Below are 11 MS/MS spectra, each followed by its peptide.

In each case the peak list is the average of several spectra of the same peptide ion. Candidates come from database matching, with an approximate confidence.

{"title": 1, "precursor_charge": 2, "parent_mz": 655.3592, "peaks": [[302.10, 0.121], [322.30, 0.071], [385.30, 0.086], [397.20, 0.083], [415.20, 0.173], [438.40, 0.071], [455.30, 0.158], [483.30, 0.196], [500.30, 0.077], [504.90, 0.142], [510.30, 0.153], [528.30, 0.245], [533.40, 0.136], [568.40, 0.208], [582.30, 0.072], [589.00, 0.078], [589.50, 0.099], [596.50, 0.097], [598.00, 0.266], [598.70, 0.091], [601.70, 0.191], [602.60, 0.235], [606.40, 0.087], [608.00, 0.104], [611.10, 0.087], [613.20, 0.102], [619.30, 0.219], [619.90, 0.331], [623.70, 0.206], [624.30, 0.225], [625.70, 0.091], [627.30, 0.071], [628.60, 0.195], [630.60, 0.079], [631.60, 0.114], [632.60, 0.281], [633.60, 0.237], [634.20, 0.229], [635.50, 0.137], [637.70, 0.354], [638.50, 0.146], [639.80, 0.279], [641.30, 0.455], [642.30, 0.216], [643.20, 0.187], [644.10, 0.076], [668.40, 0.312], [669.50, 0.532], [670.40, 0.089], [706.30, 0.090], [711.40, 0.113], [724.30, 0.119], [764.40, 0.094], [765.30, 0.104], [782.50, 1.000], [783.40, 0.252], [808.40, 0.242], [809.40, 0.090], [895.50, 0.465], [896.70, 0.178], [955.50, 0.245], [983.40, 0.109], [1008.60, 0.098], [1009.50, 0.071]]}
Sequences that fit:
1. DGELLITLNGHK (confident)
Elemental formula: C57H96N16O19; Order not fixed by the main ion series: G2-E3, N9-H11
Ions assigned: 782.50 y7, 669.50 y6, 895.50 y8, 641.30 b6, 598.00 y11^2, 783.40 y7 M+1, 528.30 b5, 642.30 b6 M+1, 568.40 y5, 415.20 b4, 455.30 y4, 510.30 b5-H2O, 504.90 y9^2, 302.10 b3, 1008.60 y9 or b10-H2O, 670.40 y6 M+1, 397.20 b4-H2O, 589.00 y11-H2O^2, 500.30 a5, 582.30 b11^2, 438.40 y4-NH3

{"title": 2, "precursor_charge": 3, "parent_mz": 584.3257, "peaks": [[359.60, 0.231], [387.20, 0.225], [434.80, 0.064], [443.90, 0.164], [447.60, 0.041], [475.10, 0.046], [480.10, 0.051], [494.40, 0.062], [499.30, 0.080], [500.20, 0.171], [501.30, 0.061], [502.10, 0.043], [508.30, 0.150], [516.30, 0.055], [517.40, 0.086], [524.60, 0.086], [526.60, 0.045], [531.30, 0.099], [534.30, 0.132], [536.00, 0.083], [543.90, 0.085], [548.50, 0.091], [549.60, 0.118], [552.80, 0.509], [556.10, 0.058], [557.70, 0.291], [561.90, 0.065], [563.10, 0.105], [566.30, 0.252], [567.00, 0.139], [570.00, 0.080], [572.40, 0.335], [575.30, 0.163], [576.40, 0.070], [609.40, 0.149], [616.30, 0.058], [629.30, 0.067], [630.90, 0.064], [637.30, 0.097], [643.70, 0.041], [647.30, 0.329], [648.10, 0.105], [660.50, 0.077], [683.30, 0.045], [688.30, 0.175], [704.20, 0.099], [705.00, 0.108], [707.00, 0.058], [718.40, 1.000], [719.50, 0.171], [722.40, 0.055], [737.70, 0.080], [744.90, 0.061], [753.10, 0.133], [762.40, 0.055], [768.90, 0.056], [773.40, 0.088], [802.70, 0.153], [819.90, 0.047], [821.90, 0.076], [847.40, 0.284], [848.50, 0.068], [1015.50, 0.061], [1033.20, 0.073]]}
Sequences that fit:
1. FSTVVLGSLEPDIFVK (fairly confident)
Elemental formula: C83H131N17O24; Order not fixed by the main ion series: S2-V5, S8-L9, D12-K16
Ions assigned: 718.40 y6, 552.80 y10^2, 647.30 b6, 847.40 y7, 566.30 b11^2, 387.20 b8-H2O^2, 719.50 y6 M+1, 443.90 b9-H2O^2, 802.70 y15^2, 508.30 b10-H2O^2, 609.40 y11^2, 534.30 b5, 704.20 b7, 773.40 b8-H2O, 524.60 y9^2, 517.40 b10^2, 848.50 y7 M+1, 629.30 b6-H2O, 1015.50 b10-H2O, 516.30 b5-H2O

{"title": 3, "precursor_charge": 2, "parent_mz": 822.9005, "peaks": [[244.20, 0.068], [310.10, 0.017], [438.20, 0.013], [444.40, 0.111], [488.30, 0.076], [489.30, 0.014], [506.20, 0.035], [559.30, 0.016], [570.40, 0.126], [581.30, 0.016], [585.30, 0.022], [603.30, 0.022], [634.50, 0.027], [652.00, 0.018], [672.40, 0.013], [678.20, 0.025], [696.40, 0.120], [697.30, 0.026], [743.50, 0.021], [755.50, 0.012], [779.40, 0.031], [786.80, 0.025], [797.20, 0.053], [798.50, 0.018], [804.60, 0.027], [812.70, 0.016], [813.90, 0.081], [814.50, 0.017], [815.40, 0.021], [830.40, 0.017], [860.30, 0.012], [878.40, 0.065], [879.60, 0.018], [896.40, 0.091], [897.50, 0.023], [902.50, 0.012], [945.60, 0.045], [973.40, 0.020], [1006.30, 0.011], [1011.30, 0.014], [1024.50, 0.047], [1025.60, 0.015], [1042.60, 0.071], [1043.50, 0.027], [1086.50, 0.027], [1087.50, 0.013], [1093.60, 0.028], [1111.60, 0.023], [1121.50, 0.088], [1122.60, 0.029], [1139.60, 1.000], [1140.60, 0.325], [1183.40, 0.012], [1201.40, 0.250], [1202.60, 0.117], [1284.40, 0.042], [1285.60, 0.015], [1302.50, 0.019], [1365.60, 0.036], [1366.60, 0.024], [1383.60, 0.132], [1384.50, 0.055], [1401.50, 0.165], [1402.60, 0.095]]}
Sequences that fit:
1. C(+39.99)FSKPPDSALDTVPK (confident)
Order not fixed by the main ion series: C1-S3, T12-V13, P14-K15
Ions assigned: 1139.60 y11, 1140.60 y11 M+1, 1201.40 b11, 1401.50 b13, 1383.60 b13-H2O, 570.40 y11^2, 1202.60 b11 M+1, 444.40 y4, 1402.60 b13 M+1, 1121.50 y11-H2O, 813.90 precursor-H2O^2, 488.30 b4-H2O, 1042.60 y10, 244.20 y2, 797.20 b7-H2O, 1024.50 y10-H2O, 945.60 y9, 506.20 b4, 1043.50 y10 M+1, 1086.50 b10, 634.50 y12^2, 585.30 b5-H2O, 603.30 b5, 815.40 b7, 743.50 y7, 973.40 b9, 559.30 y5, 1087.50 b10 M+1

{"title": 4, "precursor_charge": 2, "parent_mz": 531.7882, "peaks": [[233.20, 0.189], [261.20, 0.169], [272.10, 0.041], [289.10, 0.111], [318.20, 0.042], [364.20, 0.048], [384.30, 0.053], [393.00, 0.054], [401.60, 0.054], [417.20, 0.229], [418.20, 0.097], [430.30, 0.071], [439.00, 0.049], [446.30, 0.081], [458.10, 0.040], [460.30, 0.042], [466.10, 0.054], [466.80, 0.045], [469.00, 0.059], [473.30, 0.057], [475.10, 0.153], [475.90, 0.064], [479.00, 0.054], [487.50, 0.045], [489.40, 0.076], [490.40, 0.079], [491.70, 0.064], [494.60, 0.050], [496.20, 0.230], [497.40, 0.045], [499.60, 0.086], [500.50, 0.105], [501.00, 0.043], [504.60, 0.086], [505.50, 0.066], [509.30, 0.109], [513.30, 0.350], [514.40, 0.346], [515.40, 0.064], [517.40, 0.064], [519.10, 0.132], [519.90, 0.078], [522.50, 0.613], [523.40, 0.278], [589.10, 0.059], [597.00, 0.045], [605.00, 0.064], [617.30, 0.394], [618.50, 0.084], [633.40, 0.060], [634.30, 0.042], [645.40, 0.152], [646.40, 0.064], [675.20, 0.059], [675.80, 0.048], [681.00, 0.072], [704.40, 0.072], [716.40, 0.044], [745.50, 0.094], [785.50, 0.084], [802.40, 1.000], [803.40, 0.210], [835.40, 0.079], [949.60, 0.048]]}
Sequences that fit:
1. IFGQSIQNR (confident)
Elemental formula: C46H75N15O14; Order not fixed by the main ion series: S5-I6, N8-R9
Ions assigned: 802.40 y7, 522.50 precursor-H2O^2, 617.30 y5, 513.30 y4-NH3, 417.20 y3, 803.40 y7 M+1, 233.20 a2, 261.20 b2, 289.10 y2, 745.50 y6, 446.30 b4, 949.60 y8, 318.20 b3, 272.10 y2-NH3

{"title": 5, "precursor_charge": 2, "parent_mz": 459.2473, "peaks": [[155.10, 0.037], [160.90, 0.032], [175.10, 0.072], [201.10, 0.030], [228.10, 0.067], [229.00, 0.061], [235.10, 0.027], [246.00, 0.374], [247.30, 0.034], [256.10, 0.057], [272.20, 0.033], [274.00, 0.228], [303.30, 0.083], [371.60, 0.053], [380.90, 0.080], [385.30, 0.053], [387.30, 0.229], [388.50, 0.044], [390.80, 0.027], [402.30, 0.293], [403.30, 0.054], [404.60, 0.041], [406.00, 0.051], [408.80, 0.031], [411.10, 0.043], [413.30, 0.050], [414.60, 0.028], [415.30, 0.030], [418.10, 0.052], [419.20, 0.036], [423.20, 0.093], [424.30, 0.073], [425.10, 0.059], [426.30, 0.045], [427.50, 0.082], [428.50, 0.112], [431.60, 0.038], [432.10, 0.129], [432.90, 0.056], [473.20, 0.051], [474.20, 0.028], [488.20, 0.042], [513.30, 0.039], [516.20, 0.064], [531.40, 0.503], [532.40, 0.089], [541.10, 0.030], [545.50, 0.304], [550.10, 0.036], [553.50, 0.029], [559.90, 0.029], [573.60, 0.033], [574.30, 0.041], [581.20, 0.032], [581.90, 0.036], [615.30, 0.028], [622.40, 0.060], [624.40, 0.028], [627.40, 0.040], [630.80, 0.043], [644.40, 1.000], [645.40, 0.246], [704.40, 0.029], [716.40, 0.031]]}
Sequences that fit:
1. C(+57.02)LLEVQR (confident)
Elemental formula: C38H68N12O12S; Order not fixed by the main ion series: C1-L2
Ions assigned: 644.40 y5, 531.40 y4, 246.00 a2, 402.30 y3, 645.40 y5 M+1, 387.30 b3, 274.00 b2, 532.40 y4 M+1, 303.30 y2, 175.10 y1, 516.20 b4, 256.10 b2-H2O, 403.30 y3 M+1, 385.30 y3-NH3, 627.40 y5-NH3, 513.30 y4-H2O, 615.30 b5

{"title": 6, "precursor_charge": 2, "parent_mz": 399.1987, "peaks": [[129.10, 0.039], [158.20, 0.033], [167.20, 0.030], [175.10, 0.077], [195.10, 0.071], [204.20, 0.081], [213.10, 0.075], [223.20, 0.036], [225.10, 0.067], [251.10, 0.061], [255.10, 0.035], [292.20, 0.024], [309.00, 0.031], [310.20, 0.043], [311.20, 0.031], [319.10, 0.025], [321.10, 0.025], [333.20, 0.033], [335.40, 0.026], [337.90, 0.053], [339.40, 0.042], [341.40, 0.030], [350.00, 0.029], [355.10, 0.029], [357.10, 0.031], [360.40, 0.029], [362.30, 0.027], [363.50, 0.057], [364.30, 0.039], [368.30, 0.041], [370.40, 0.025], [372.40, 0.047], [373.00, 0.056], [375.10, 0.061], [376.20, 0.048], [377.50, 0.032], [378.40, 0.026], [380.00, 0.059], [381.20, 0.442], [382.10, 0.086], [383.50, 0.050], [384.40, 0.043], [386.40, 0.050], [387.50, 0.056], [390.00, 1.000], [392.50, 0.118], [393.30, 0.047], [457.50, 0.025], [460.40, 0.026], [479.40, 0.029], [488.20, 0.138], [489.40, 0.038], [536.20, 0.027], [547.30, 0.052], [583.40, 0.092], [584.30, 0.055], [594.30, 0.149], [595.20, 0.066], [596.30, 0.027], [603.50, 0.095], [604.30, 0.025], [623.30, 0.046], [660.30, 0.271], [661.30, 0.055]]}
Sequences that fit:
1. HGDIAER (fairly confident)
Elemental formula: C32H52N12O12; Order not fixed by the main ion series: A5-E6
Ions assigned: 390.00 precursor-H2O^2, 660.30 y6, 488.20 y4, 175.10 y1, 195.10 b2, 375.10 y3, 661.30 y6 M+1, 623.30 b6, 489.40 y4 M+1

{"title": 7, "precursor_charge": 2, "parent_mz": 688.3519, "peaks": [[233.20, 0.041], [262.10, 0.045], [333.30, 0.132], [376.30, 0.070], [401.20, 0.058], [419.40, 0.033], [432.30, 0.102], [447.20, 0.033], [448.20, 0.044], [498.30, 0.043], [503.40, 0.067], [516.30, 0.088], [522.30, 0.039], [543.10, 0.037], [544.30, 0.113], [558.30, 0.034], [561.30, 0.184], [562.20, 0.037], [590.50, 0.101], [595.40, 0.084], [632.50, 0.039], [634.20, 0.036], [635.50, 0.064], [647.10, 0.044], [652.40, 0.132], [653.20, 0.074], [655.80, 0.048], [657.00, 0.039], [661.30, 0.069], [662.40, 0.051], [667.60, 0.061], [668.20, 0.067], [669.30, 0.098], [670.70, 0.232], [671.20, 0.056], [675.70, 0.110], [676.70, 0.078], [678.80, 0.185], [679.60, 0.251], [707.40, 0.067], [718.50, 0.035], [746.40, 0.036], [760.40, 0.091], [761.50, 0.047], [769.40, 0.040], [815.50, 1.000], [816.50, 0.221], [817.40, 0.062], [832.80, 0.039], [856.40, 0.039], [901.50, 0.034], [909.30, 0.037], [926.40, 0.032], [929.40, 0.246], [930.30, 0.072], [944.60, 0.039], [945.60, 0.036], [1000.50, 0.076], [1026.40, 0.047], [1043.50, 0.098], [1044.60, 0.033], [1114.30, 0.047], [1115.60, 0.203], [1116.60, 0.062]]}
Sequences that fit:
1. FLDANPQSAVASR (confident)
Elemental formula: C59H94N18O20; Order not fixed by the main ion series: F1-L2, S12-R13
Ions assigned: 815.50 y8, 679.60 precursor-H2O^2, 929.40 y9, 816.50 y8 M+1, 1115.60 y11, 561.30 b5, 333.30 y3, 544.30 b5-NH3, 432.30 y4, 590.50 y6, 1043.50 b10, 1000.50 y10, 930.30 y9 M+1, 376.30 b3, 503.40 y5, 1116.60 y11 M+1, 262.10 y2, 233.20 a2, 769.40 b7-NH3, 944.60 b9, 856.40 b8-NH3, 562.20 b5 M+1, 718.50 y7, 419.40 a4, 447.20 b4, 1044.60 b10 M+1, 926.40 b9-H2O

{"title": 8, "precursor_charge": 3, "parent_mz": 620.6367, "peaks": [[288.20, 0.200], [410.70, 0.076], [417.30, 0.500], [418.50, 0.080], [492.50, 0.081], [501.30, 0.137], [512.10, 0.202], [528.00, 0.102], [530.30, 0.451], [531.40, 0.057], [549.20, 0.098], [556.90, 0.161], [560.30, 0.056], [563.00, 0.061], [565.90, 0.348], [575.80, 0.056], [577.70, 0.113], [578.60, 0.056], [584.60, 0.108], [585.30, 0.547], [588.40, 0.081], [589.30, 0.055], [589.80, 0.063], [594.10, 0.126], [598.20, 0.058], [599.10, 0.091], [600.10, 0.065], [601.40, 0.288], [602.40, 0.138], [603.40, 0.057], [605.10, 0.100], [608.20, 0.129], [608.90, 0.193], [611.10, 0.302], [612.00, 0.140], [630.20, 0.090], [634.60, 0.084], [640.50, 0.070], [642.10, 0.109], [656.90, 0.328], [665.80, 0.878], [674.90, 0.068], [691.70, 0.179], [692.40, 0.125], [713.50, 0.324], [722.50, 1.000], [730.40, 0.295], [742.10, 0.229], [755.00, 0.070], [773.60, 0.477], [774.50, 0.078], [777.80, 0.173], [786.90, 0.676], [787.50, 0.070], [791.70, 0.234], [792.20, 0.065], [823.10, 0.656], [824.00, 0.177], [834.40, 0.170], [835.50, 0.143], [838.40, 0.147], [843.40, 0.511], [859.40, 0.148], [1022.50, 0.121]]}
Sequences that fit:
1. HC(+57.02)LTPTQYEEAIELR (confident)
Elemental formula: C80H126N22O27S; Order not fixed by the main ion series: H1-T4, P5-T6
Ions assigned: 722.50 b12^2, 665.80 b11^2, 786.90 b13^2, 843.40 b14^2, 417.30 y3, 530.30 y4, 565.90 b9^2, 656.90 b11-H2O^2, 713.50 b12-H2O^2, 730.40 y6, 601.40 y5, 512.10 y8^2 or b4, 288.20 y2, 777.80 b13-H2O^2, 834.40 b14-H2O^2, 556.90 b9-H2O^2, 859.40 y7, 838.40 b7, 602.40 y5 M+1, 501.30 b8^2, 692.40 b6-H2O, 1022.50 y8, 630.20 b10^2, 410.70 b7-H2O^2, 674.90 y11^2, 531.40 y4 M+1, 575.80 y9^2

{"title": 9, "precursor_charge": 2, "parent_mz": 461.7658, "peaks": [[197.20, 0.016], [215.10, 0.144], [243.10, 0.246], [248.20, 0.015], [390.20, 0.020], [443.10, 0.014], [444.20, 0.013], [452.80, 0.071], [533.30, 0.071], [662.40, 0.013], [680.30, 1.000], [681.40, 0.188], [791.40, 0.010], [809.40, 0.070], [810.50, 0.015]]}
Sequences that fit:
1. IEFATITK (confident)
Elemental formula: C43H71N9O13; Order not fixed by the main ion series: A4-I6, T7-K8
Ions assigned: 680.30 y6, 243.10 b2, 681.40 y6 M+1, 215.10 a2, 533.30 y5, 452.80 precursor-H2O^2, 809.40 y7, 390.20 b3, 810.50 y7 M+1, 248.20 y2, 662.40 y6-H2O, 791.40 y7-H2O

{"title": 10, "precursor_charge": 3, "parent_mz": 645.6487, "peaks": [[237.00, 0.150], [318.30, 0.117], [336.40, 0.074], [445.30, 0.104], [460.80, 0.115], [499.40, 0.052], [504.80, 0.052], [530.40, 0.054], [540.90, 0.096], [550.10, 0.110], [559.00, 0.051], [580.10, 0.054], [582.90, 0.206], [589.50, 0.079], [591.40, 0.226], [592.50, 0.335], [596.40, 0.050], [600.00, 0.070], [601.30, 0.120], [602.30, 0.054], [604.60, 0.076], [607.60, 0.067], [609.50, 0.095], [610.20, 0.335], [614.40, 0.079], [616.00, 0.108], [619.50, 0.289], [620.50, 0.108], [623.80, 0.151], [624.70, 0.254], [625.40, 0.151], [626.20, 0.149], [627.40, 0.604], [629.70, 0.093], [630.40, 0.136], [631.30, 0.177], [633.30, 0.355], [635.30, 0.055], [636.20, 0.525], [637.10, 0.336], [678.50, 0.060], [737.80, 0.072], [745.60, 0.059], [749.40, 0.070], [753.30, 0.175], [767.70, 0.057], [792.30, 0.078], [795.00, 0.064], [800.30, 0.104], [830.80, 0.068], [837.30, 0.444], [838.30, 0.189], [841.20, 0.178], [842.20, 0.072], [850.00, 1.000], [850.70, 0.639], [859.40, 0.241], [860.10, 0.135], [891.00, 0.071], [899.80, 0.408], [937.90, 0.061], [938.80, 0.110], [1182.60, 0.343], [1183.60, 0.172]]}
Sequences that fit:
1. HVVC(+57.02)EKPFTPTYEEAK (confident)
Elemental formula: C87H131N21O27S; Order not fixed by the main ion series: C4-E5, P7-F8, P10-E13, A15-K16
Ions assigned: 850.00 y14^2, 837.30 y7, 899.80 y15^2, 1182.60 y10, 859.40 b14^2, 582.90 y10-H2O^2, 838.30 y7 M+1, 753.30 b6, 1183.60 y10 M+1, 625.40 b5, 237.00 b2, 460.80 y8-H2O^2, 550.10 b9^2, 800.30 y13^2, 540.90 b9-H2O^2, 600.00 y15^3, 795.00 b13^2, 499.40 b8^2

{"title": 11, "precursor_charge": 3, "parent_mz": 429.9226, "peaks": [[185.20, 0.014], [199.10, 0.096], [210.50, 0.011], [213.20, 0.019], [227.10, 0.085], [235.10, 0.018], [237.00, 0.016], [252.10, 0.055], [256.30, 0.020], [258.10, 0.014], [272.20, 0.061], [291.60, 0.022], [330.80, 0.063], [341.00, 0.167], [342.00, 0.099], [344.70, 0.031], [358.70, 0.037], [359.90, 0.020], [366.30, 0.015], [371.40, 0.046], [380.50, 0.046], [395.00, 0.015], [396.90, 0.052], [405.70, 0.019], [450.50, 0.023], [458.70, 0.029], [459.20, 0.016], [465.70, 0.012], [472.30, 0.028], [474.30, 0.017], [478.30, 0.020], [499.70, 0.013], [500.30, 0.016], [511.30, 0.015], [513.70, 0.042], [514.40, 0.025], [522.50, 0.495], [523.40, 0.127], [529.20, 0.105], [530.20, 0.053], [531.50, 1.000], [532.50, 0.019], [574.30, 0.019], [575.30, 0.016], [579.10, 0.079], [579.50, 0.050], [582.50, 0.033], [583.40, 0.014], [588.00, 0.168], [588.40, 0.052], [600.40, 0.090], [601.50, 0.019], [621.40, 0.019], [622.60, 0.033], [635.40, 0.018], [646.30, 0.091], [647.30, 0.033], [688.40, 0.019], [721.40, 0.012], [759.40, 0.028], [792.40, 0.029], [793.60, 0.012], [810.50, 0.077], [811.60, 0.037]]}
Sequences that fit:
1. IINHPIAGTVPR (confident)
Elemental formula: C58H98N18O15; Order not fixed by the main ion series: P5-I6, T9-V10, P11-R12
Ions assigned: 531.50 y10^2, 522.50 y10-H2O^2, 588.00 y11^2, 341.00 b3, 529.20 y5, 199.10 a2, 600.40 y6, 227.10 b2, 810.50 y8, 272.20 y2, 380.50 b7^2, 811.60 y8 M+1, 344.70 b6^2, 759.40 b7, 472.30 y4, 601.50 y6 M+1

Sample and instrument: Sample: Schizosaccharomyces pombe. These are CID spectra. Low-resolution MS/MS; allow 0.5 m/z on fragment masses.